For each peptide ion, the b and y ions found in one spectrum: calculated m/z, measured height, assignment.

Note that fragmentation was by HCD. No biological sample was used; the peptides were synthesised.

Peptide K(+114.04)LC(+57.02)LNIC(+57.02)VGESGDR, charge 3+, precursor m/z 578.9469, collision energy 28
1016.50 / 8 (b7)
992.45 / 3 (y9)
879.36 / 29 (y8)
856.47 / 21 (b6)
743.39 / 31 (b5)
719.33 / 47 (y7)
629.34 / 7 (b4)
620.26 / 100 (y6)
563.24 / 11 (y5)
558.29 / 1 (b8++)
516.26 / 6 (b3)
508.75 / 3 (b7++)
496.73 / 2 (y9++)
440.18 / 6 (y8++)
434.20 / 17 (y4)
428.74 / 10 (b6++)
372.20 / 8 (b5++)
360.17 / 3 (y7++)
356.23 / 5 (b2)
347.17 / 5 (y3)
175.12 / 5 (y1)

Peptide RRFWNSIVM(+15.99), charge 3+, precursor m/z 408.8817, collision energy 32
960.52 / 4 (b7)
847.43 / 5 (b6)
760.40 / 3 (b5)
530.30 / 5 (b8++)
480.76 / 35 (b7++)
424.22 / 100 (b6++)
380.70 / 20 (b5++)
323.68 / 2 (b4++)
265.12 / 7 (y2)
230.64 / 1 (b3++)
166.05 / 59 (y1)
157.11 / 2 (b2++)

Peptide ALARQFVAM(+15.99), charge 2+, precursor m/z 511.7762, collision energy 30
857.50 / 62 (b8)
838.42 / 25 (y7)
786.46 / 89 (b7)
767.39 / 5 (y6)
687.39 / 34 (b6)
540.33 / 7 (b5)
483.23 / 2 (y4)
476.26 / 3 (y8++)
412.27 / 7 (b4)
393.73 / 3 (b7++)
344.20 / 5 (b6++)
336.16 / 7 (y3)
256.17 / 1 (b3)
237.09 / 95 (y2)
185.13 / 11 (b2)
166.05 / 100 (y1)

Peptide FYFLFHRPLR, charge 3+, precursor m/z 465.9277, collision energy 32
825.48 / 1 (y6)
624.85 / 49 (y9++)
543.32 / 100 (y8++)
469.79 / 17 (y7++)
413.25 / 10 (y6++)
385.26 / 6 (y3)
339.71 / 4 (y5++)
311.14 / 7 (b2)
175.12 / 8 (y1)

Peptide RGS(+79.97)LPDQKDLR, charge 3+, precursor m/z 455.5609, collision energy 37
871.46 / 3 (y7)
774.41 / 12 (y6)
706.29 / 4 (b6)
659.38 / 14 (y5)
531.32 / 15 (y4)
494.21 / 2 (b4)
436.24 / 4 (y7++)
403.23 / 36 (y3)
381.13 / 4 (b3)
288.20 / 100 (y2)
266.17 / 2 (y4++)
214.13 / 12 (b2)
175.12 / 28 (y1)

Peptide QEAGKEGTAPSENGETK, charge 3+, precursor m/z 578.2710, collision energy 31
1219.54 / 2 (y12)
1090.50 / 6 (y11)
932.43 / 11 (y9)
872.41 / 2 (b9)
861.39 / 100 (y8)
802.87 / 4 (y16++)
764.34 / 48 (y7)
738.35 / 16 (y15++)
702.83 / 7 (y14++)
677.31 / 15 (y6)
674.32 / 2 (y13++)
548.27 / 13 (y5)
466.72 / 5 (y9++)
434.22 / 7 (y4)
431.20 / 97 (y8++)
386.17 / 2 (b4)
329.15 / 1 (b3)
258.11 / 10 (b2)
248.16 / 23 (y2)
147.11 / 7 (y1)